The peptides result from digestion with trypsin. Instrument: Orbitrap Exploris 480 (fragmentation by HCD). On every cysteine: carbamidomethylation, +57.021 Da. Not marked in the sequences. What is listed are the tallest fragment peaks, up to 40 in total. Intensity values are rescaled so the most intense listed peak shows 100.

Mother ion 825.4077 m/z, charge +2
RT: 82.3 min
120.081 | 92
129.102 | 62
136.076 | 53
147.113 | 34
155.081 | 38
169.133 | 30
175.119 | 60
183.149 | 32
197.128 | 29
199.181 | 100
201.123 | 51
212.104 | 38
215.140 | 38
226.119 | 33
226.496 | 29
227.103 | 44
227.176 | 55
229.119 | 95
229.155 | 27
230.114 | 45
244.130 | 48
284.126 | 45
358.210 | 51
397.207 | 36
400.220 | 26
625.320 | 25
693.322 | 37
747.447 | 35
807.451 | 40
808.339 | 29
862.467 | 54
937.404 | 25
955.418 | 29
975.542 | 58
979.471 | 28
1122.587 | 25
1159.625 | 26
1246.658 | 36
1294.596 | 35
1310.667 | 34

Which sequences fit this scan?
LIEPELFDGYDPNK, probability 99%

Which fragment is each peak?
199.181 -> a2 | 120.081 -> Imm-F | 129.102 -> y1-H2O | 227.176 -> b2 | 136.076 -> Imm-Y | 358.210 -> y3 | 244.130 -> y2-NH3 | 693.322 -> y6 | 1294.596 -> y11 | 147.113 -> y1 | 955.418 -> y8 | 937.404 -> y8-H2O

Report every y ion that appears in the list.
y1, y3, y6, y8 and y11.